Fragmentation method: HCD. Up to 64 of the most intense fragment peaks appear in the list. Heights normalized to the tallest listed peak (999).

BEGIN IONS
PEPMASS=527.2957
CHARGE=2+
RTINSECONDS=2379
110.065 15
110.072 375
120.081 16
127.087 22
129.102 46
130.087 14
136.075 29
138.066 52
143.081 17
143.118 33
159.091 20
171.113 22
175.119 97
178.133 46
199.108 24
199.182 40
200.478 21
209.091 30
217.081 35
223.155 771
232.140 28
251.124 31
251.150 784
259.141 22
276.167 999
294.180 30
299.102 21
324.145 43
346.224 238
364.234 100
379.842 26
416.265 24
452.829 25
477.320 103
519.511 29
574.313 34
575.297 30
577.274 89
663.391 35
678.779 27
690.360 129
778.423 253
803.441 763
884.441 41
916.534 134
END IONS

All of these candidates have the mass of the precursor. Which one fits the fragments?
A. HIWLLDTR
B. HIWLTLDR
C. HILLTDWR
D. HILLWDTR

Answer: D, HILLWDTR. b and y ions that find a matching peak: 7 for A, 4 for B, 8 for C and 11 for D.

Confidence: confident
Peaks accounted for: 110.072 -> imm H, 159.091 -> imm W, 175.119 -> y1, 217.081 -> internal DT, 223.155 -> a2, 251.150 -> b2, 259.141 -> y2-NH3, 276.167 -> y2, 346.224 -> b3-H2O, 364.234 -> b3, 477.320 -> b4, 577.274 -> y4, 663.391 -> b5, 690.360 -> y5, 778.423 -> b6, 803.441 -> y6, 916.534 -> y7